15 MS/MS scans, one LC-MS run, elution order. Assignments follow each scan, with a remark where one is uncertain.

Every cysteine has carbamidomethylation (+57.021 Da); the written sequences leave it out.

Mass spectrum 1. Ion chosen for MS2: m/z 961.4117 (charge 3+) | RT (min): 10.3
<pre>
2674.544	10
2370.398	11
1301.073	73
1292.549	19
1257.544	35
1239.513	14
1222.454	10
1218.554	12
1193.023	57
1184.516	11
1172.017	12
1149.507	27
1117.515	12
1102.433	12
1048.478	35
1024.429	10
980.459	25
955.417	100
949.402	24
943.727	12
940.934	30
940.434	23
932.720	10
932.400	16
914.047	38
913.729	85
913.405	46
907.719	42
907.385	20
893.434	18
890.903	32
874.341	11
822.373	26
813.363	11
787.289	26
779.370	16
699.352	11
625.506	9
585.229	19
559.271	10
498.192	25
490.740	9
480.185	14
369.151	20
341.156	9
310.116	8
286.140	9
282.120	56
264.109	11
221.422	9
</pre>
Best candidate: SGHSESSDSEVHSGGSHTHSGHTHSQAR [0.90]
What each peak is: b3-H2O = 264.109, b3 = 282.120, a4 = 341.156, b4 = 369.151, b5-H2O = 480.185, y9^2 = 490.740, b5 = 498.192, y10^2 = 559.271, b6 = 585.229, y6 = 699.352, b8 = 787.289, y16-H2O^2 = 813.363, y16^2 = 822.373, b18-H2O^2 = 874.341, y17^2 = 890.903, y8 = 893.434, y27^3 = 932.400, y18^2 = 940.434, y18^2 isotope = 940.934, prec-H2O^3 = 955.417, y9 = 980.459, y20^2 = 1048.478, b11 = 1102.433, y10 = 1117.515, y22^2 = 1149.507, y23-NH3^2 = 1184.516, y23^2 = 1193.023, y11 = 1218.554, y24^2 = 1257.544, y25-NH3^2 = 1292.549, y25^2 = 1301.073

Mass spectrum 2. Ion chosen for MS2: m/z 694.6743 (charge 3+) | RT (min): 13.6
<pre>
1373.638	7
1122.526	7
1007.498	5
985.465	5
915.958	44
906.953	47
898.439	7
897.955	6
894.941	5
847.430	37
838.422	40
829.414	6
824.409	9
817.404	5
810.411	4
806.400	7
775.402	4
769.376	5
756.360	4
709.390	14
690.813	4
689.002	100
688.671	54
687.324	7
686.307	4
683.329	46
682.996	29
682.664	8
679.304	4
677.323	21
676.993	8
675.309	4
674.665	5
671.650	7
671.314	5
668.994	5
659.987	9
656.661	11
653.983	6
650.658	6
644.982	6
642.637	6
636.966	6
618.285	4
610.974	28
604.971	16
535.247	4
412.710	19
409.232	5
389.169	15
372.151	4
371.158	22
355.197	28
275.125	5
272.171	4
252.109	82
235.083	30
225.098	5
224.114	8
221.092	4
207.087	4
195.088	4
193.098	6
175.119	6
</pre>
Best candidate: NHHGSAQEQLRDGSRHPR [0.90]
What each peak is: y1 = 175.119, b3^2 = 195.088, a2 = 224.114, b2-NH3 = 235.083, b2 = 252.109, y2 = 272.171, int. HH = 275.125, y6^2 = 355.197, b3-H2O = 371.158, b3 = 389.169, y3 = 409.232, y7^2 = 412.710, y16^3 = 610.974, y17^3 = 656.661, b12^2 = 687.324, prec-H2O^3 = 688.671, prec-NH3^3 = 689.002, y6 = 709.390, y13^2 = 775.402, y7-H2O = 806.400, y14-NH3^2 = 810.411, y7 = 824.409, y15-H2O^2 = 838.422, y15^2 = 847.430, y16-H2O^2 = 906.953, y16^2 = 915.958, b12 = 1373.638

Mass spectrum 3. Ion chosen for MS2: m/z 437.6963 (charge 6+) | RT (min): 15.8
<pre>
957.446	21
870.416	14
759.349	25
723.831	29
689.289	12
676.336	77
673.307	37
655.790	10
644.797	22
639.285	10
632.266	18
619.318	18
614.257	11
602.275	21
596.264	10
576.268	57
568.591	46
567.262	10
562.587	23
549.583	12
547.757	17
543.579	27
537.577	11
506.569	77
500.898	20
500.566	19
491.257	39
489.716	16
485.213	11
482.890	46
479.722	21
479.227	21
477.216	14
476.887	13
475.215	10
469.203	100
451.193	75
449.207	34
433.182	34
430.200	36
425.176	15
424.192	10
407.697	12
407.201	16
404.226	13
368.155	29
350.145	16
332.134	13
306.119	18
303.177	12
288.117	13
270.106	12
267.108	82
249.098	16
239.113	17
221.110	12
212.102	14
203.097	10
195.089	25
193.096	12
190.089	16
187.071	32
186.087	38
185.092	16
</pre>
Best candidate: HETTYGQTGEATGHGHSGHGQSTQR [0.99]
What each peak is: int. GQ = 186.087, int. GE = 187.071, int. GH = 195.089, a2 = 239.113, b2-H2O = 249.098, b2 = 267.108, int. TGE-H2O = 270.106, int. TGE = 288.117, y2 = 303.177, b3-H2O = 350.145, b3 = 368.155, y3 = 404.226, y7^2 = 407.201, y12^3 = 430.200, y13^3 = 449.207, b4-H2O = 451.193, b4 = 469.203, y9^2 = 479.227, y14^3 = 482.890, y4 = 491.257, y15^3 = 506.569, y10^2 = 547.757, y16^3 = 549.583, y11-H2O^2 = 567.262, y17^3 = 568.591, y11^2 = 576.268, y18^3 = 602.275, b5-H2O = 614.257, y5 = 619.318, b5 = 632.266, y12^2 = 644.797, y13^2 = 673.307, y6 = 676.336, b6 = 689.289, y14^2 = 723.831, y15^2 = 759.349, y8 = 870.416, y9 = 957.446

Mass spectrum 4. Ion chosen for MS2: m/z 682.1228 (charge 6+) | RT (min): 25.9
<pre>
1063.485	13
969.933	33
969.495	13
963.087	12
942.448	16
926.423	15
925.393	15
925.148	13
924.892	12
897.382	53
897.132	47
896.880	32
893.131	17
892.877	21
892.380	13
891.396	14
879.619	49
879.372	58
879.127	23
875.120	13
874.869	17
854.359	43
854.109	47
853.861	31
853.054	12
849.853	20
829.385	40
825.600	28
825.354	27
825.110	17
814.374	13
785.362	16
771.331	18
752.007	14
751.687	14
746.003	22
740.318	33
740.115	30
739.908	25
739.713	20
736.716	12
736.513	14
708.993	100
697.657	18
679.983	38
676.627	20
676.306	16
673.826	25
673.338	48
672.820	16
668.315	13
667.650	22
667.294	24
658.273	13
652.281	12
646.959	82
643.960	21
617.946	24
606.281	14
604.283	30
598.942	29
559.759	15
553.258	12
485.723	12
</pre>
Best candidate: GSSGSQATDSEGHSEDSDTQSVSGHGQAGHHQQSHQESAR [0.90]
What each peak is: y15^3 = 553.258, y16^3 = 598.942, y10^2 = 604.283, y17^3 = 617.946, y18^3 = 646.959, b8-H2O = 658.273, y11^2 = 672.820, y19^3 = 679.983, y20^3 = 708.993, y21^3 = 751.687, y22^3 = 785.362, y7 = 814.374, y15^2 = 829.385, y17^2 = 926.423, y8 = 942.448, y27^3 = 963.087, y18^2 = 969.933

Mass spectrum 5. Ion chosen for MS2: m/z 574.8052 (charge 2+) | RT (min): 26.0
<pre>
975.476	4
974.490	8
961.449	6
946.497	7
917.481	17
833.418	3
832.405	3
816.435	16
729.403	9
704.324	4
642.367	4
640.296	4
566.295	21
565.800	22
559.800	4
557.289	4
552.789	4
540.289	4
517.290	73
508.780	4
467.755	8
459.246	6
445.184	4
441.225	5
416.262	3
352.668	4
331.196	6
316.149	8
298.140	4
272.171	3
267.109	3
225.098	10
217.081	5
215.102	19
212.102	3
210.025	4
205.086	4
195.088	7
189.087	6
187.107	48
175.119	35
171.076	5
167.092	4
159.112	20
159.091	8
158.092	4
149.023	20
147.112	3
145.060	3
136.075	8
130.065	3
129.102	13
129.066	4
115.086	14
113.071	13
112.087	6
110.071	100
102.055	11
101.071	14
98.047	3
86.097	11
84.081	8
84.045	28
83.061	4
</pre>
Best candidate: DVTSSSRQIR [0.98]
What each peak is: Q-NH3 immonium = 84.045, L/I immonium = 86.097, Q immonium = 101.071, R-NH3 immonium = 112.087, y1-NH3 = 158.092, int. TS-H2O = 171.076, y1 = 175.119, a2 = 187.107, int. TS = 189.087, b2 = 215.102, b3-H2O = 298.140, b3 = 316.149, y3 = 416.262, y8-NH3^2 = 459.246, y8^2 = 467.755, y9-NH3^2 = 508.780, y9^2 = 517.290, prec-H2O^2 = 565.800, prec-NH3^2 = 566.295, y5-NH3 = 642.367, y6-NH3 = 729.403, y7-NH3 = 816.435, y8-NH3 = 917.481, a9 = 946.497, b9 = 974.490

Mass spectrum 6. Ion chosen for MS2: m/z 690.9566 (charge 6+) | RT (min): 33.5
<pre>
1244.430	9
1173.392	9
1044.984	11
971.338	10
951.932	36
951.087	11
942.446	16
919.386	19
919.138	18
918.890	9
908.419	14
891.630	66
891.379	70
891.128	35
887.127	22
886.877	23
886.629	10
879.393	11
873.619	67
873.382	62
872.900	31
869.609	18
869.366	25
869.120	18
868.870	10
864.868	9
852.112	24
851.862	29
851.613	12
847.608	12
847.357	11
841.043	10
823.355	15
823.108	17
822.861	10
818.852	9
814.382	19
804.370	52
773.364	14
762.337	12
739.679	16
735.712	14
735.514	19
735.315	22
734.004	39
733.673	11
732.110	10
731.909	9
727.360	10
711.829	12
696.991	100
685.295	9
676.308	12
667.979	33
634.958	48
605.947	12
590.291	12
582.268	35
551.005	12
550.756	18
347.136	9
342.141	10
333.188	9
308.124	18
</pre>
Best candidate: GYSGSQASDNEGHSEDSDTQSVSAHGQAGSHQQSHQESAR [0.90]
What each peak is: b3 = 308.124, y3 = 333.188, b4-H2O = 347.136, y16^3 = 582.268, y5 = 590.291, y17^3 = 605.947, y18^3 = 634.958, y19^3 = 667.979, y12^2 = 676.308, y20^3 = 696.991, y13^2 = 711.829, y21^3 = 739.679, y22^3 = 773.364, y15^2 = 804.370, y7 = 814.382, y16^2 = 872.900, y17^2 = 908.419, y8 = 942.446, y27^3 = 951.087, y18^2 = 951.932, y20^2 = 1044.984

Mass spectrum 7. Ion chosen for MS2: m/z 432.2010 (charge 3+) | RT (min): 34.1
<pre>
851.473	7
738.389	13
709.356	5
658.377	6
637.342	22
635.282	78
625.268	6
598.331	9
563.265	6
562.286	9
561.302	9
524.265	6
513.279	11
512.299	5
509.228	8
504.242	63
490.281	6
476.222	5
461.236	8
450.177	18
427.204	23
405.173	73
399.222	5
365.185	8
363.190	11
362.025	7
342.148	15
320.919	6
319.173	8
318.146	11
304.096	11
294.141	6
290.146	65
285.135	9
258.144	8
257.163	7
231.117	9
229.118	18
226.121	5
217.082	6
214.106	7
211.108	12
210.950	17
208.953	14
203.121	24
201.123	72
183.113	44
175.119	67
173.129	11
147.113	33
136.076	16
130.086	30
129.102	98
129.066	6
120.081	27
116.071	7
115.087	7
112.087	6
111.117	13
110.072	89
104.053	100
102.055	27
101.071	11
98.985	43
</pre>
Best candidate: HFKEQMESMK [0.99]
What each peak is: Q immonium = 101.071, E immonium = 102.055, M immonium = 104.053, H immonium = 110.072, F immonium = 120.081, y1-H2O = 129.102, y1-NH3 = 130.086, y1 = 147.113, b2 = 285.135, y3 = 365.185, y4-H2O = 476.222, b8^2 = 509.228, b4-H2O = 524.265, y5 = 625.268
Another precursor seems to contribute: VTDKLTPIHDR/3 at m/z 432.24, with y1 = 175.119, b2 = 201.123, y2 = 290.146, y3 = 427.204, y5 = 637.342, b6 = 658.377, y6 = 738.389, y7 = 851.473

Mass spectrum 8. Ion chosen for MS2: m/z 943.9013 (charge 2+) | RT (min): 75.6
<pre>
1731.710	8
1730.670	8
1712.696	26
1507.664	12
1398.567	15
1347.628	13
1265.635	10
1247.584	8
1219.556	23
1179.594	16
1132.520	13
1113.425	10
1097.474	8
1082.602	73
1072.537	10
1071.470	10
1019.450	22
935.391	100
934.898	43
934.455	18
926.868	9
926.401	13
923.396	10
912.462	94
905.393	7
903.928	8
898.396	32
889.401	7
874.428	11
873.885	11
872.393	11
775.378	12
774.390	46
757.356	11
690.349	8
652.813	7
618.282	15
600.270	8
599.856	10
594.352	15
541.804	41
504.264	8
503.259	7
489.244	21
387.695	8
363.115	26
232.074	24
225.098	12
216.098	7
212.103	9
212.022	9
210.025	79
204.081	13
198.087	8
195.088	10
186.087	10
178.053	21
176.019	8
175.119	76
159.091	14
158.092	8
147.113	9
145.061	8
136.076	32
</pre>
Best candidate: CAMCQSIFDREANER [0.99]
What each peak is: y1-NH3 = 158.092, y1 = 175.119, int. AN = 186.087, int. QS-H2O = 198.087, a2 = 204.081, int. QS = 216.098, b2 = 232.074, b3 = 363.115, y4 = 489.244, y5-H2O = 600.270, y5 = 618.282, y6-NH3 = 757.356, y6 = 774.390, y7-NH3 = 872.393, y7 = 889.401, prec-H2O^2 = 934.898, prec-NH3^2 = 935.391, y8-NH3 = 1019.450, b9 = 1113.425, y9-NH3 = 1132.520, y10-NH3 = 1219.556, y11-NH3 = 1347.628, b11 = 1398.567, y12-NH3 = 1507.664, b14 = 1712.696

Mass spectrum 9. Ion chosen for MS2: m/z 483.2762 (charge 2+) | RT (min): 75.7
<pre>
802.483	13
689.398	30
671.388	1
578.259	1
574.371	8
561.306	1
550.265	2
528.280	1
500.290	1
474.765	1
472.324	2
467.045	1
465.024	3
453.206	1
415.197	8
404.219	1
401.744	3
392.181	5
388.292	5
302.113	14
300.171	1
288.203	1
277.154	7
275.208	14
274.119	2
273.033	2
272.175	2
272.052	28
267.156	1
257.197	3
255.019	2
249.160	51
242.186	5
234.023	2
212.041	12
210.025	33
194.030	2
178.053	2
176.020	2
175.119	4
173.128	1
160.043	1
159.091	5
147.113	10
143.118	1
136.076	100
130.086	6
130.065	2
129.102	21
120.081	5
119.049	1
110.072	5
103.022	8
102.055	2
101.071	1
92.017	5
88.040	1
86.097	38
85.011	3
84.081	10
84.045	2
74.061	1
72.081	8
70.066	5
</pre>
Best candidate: YLDWIKK [0.99]
What each peak is: K-NH3 immonium = 84.081, L/I immonium = 86.097, D immonium = 88.040, y1-H2O = 129.102, y1-NH3 = 130.086, Y immonium = 136.076, y1 = 147.113, W immonium = 159.091, int. IK = 242.186, a2 = 249.160, y2-H2O = 257.197, int. WI-CO = 272.175, int. DW-CO = 274.119, y2 = 275.208, b2 = 277.154, int. WI = 300.171, int. DW = 302.113, y3 = 388.292, b3 = 392.181, y6^2 = 401.744, int. LDW = 415.197, prec-NH3^2 = 474.765, int. LDWI = 528.280, a4 = 550.265, y4 = 574.371, b4 = 578.259, y5-H2O = 671.388, y5 = 689.398, y6 = 802.483

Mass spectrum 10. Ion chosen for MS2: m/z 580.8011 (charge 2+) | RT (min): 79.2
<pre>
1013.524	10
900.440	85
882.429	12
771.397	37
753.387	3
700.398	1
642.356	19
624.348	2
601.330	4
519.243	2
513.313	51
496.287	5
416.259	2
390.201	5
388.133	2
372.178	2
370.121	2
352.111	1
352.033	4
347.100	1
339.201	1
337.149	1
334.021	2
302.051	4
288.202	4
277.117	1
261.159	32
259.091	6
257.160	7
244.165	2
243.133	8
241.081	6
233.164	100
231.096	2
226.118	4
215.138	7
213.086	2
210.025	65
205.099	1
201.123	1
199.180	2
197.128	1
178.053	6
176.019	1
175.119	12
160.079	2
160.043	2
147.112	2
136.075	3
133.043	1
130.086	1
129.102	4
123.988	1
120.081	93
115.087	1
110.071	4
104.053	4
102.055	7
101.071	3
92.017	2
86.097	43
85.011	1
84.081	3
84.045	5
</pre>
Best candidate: FLEEEPQLR [0.99]
What each peak is: E-H2O immonium = 84.045, L/I immonium = 86.097, Q immonium = 101.071, E immonium = 102.055, F immonium = 120.081, y1 = 175.119, int. LE-CO = 215.138, int. PQ = 226.118, int. EE-CO = 231.096, a2 = 233.164, int. EE-H2O = 241.081, int. LE = 243.133, y4^2 = 257.160, int. EE = 259.091, b2 = 261.159, y2 = 288.202, int. PQL = 339.201, int. EEE-H2O = 370.121, int. LEE = 372.178, int. EEE = 388.133, b3 = 390.201, y3 = 416.259, y4-NH3 = 496.287, y4 = 513.313, b4 = 519.243, y5-H2O = 624.348, y5 = 642.356, y6-H2O = 753.387, y6 = 771.397, y7-H2O = 882.429, y7 = 900.440, y8 = 1013.524

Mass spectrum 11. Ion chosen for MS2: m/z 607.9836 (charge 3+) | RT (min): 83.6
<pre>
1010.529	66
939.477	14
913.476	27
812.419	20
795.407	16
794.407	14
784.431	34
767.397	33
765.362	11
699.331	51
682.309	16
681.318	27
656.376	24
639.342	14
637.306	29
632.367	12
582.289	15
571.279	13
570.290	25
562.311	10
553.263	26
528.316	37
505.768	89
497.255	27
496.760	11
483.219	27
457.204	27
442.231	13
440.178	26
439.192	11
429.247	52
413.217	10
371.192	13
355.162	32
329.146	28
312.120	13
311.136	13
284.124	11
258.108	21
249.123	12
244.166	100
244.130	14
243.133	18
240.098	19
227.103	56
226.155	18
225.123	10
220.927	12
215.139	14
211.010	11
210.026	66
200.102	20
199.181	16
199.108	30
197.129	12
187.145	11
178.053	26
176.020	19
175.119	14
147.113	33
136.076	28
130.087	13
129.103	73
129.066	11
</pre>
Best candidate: QEAQLELPEQQVGQPK [0.99]
What each peak is: y1-H2O = 129.103, y1-NH3 = 130.087, y1 = 147.113, int. PE-CO = 199.108, int. AQ = 200.102, int. LE-CO = 215.139, int. LE-H2O = 225.123, y2-H2O = 226.155, int. PE = 227.103, b2-H2O = 240.098, int. LE = 243.133, y2 = 244.166, b2 = 258.108, b3-H2O = 311.136, b3-NH3 = 312.120, b3 = 329.146, int. PEQ = 355.162, int. QLE = 371.192, int. QQVG = 413.217, y4 = 429.247, b4-H2O = 439.192, b4-NH3 = 440.178, int. EAQL = 442.231, b4 = 457.204, int. PEQQ = 483.219, y9-H2O^2 = 496.760, y9-NH3^2 = 497.255, y9^2 = 505.768, y5 = 528.316, b5-NH3 = 553.263, y10^2 = 562.311, b5 = 570.290, int. PEQQV = 582.289, y6-NH3 = 639.342, y6 = 656.376, b6-H2O = 681.318, b6-NH3 = 682.309, b6 = 699.331, y7 = 784.431, b7-H2O = 794.407, b7 = 812.419, y8 = 913.476, y9 = 1010.529

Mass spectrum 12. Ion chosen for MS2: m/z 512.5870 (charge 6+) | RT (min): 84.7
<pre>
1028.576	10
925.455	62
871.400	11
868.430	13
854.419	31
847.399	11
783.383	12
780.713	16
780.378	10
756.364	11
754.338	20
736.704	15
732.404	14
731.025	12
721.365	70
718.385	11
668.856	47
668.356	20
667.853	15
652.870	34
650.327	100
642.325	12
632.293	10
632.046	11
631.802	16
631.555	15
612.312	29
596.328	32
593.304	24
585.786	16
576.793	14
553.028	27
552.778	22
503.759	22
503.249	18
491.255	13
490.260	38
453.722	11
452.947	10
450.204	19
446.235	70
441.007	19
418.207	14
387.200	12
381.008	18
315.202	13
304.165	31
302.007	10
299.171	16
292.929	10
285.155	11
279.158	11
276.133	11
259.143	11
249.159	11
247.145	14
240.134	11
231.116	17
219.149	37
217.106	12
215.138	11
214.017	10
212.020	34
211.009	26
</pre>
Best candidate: VFNGLSNMGSHTGKELDKGVQGLNHGMDK [0.90]
What each peak is: a2 = 219.149, b2 = 247.145, b4 = 418.207, y4 = 450.204, y12^2 = 642.325, y21^3 = 736.704, b15^2 = 780.378, y24^3 = 847.399, y8 = 871.400

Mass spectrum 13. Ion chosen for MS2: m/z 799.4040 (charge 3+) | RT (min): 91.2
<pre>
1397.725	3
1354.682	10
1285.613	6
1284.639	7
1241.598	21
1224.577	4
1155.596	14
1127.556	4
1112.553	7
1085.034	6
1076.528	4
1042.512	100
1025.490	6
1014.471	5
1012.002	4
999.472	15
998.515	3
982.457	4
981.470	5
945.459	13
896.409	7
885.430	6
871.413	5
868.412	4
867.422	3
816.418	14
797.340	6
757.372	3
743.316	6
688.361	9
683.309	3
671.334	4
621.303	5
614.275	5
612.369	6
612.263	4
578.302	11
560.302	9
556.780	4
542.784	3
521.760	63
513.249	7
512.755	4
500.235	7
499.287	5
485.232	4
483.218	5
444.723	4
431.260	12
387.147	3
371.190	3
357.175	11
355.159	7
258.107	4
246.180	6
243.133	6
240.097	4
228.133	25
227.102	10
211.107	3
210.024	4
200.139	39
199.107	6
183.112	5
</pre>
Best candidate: NLEQEEKQLELPEQQEGQVK [0.99]
What each peak is: int. PE-CO = 199.107, a2 = 200.139, b2-NH3 = 211.107, int. PE = 227.102, b2 = 228.133, int. EQ-H2O = 240.097, int. LE = 243.133, y2 = 246.180, int. EQ = 258.107, int. PEQ = 355.159, b3 = 357.175, int. LEQ = 371.190, int. EQE = 387.147, y4 = 431.260, int. PEQQ = 483.218, b4 = 485.232, int. EKQL = 499.287, b8^2 = 500.235, y9-H2O^2 = 512.755, y9-NH3^2 = 513.249, y9^2 = 521.760, b9^2 = 556.780, y5 = 560.302, y10^2 = 578.302, int. PEQQE = 612.263, b5 = 614.275, b10^2 = 621.303, y6-NH3 = 671.334, y6 = 688.361, b6 = 743.316, y7 = 816.418, b7 = 871.413, y8 = 945.459, b8 = 999.472, y9-NH3 = 1025.490, y9 = 1042.512, y18-NH3^2 = 1076.528, y18^2 = 1085.034, b9 = 1112.553, y10 = 1155.596, b10-NH3 = 1224.577, b10 = 1241.598, y11 = 1284.639, b11 = 1354.682, y12 = 1397.725

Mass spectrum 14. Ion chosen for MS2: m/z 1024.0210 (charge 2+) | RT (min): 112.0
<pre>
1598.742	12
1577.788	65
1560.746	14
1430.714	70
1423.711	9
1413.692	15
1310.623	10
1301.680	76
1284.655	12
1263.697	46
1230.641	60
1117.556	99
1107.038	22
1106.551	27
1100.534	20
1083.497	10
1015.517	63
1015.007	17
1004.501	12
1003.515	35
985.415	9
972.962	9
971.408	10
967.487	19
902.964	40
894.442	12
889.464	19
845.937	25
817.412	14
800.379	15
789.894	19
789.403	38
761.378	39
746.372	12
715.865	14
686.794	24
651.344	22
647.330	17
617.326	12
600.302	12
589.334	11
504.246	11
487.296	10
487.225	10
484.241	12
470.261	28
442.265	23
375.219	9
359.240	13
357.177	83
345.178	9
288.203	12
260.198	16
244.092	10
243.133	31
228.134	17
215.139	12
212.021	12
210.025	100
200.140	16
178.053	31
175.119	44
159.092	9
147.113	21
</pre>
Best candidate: LENLFEALNNKNCQALR [0.99]
What each peak is: y1 = 175.119, int. NL-CO = 200.140, a2 = 215.139, int. NL = 228.134, b2 = 243.133, int. EN = 244.092, y2 = 288.203, b3 = 357.177, y3 = 359.240, a4 = 442.265, b4 = 470.261, y4 = 487.296, int. ENLF = 504.246, a5 = 589.334, b5-NH3 = 600.302, b5 = 617.326, y5 = 647.330, y11^2 = 651.344, y12^2 = 715.865, b6 = 746.372, y6 = 761.378, y13^2 = 789.403, b7-NH3 = 800.379, b7 = 817.412, y14^2 = 845.937, y7 = 889.464, y15-NH3^2 = 894.442, y15^2 = 902.964, y16^2 = 967.487, y8 = 1003.515, prec-H2O^2 = 1015.007, prec-NH3^2 = 1015.517, y9-NH3 = 1100.534, y9 = 1117.556, y10 = 1230.641, y11-NH3 = 1284.655, y11 = 1301.680, y12-NH3 = 1413.692, y12 = 1430.714, b13 = 1560.746, y13 = 1577.788

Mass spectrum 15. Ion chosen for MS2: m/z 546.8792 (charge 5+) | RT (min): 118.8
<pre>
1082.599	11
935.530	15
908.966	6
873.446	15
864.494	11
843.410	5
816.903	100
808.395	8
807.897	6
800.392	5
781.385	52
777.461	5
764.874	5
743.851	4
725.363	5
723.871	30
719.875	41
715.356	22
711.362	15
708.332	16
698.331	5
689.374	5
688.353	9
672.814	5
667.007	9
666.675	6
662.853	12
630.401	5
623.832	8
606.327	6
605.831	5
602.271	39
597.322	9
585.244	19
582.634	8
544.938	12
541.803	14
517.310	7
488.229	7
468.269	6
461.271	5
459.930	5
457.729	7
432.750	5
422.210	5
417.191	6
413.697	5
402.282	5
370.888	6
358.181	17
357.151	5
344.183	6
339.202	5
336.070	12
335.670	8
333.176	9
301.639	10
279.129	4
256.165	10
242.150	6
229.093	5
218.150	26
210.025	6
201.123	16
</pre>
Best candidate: DLLHFSSQVAQGMAFLASKNCIHR [0.35]; TVTINTEQKVSDFYDIEERLGSGK selected as M+1 [0.15]
Different peptides fit this precursor.
What each peak is, assuming the first: a2 = 201.123, y7^2 = 457.729, y14^3 = 544.938, y12-H2O^2 = 715.356, b7 = 800.392, b15-H2O^2 = 807.897, b15-NH3^2 = 808.395, b15^2 = 816.903, y15-H2O^2 = 843.410, b16^2 = 873.446, b17^2 = 908.966

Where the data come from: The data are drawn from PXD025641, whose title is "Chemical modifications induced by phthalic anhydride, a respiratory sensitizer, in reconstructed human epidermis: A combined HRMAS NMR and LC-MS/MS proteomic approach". In terms of species, the sample is from Homo sapiens. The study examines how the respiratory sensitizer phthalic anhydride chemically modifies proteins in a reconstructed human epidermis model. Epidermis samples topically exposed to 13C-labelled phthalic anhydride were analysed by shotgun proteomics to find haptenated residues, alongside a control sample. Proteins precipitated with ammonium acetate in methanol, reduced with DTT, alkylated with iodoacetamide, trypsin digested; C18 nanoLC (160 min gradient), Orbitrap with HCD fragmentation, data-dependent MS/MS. Sample conditions: material: reconstructed human epidermis. Peptides were generated by digestion with trypsin. Acquisition instrument: Q Exactive HF.